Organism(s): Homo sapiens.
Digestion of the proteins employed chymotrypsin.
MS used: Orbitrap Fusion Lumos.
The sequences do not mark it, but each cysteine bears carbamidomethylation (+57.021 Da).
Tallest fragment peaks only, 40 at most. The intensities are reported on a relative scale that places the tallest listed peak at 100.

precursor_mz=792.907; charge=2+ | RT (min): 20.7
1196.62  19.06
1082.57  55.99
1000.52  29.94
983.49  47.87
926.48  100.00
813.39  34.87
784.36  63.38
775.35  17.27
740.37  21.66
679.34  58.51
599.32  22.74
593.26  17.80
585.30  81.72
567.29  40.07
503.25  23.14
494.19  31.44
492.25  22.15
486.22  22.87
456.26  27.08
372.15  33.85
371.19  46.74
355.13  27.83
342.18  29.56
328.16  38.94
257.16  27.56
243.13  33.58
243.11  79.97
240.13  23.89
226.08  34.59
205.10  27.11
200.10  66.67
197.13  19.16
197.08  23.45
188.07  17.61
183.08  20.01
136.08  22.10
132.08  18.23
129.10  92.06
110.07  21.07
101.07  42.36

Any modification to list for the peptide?
No modification to report.

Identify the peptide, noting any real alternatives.
AQQKEPMIGVNQEL, probability 0.99

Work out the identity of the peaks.
- y4, 503.25
- y9, 1000.52
- b2, 200.10
- b3, 328.16
- b4, 456.26
- b5, 585.30
- b7, 813.39
- b8, 926.48
- b9, 983.49
- b9²⁺, 492.25
- b10, 1082.57
- b11, 1196.62
- y2-H2O, 243.13
- y3-H2O, 371.19
- y4-NH3, 486.22
- b2-NH3, 183.08
- b5-H2O, 567.29
- internal-NQ, 243.11
- internal-QK, 257.16
- internal-PMI, 342.18
- internal-NQE, 372.15
- immonium Q, 101.07

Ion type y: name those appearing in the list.
y4 and y9.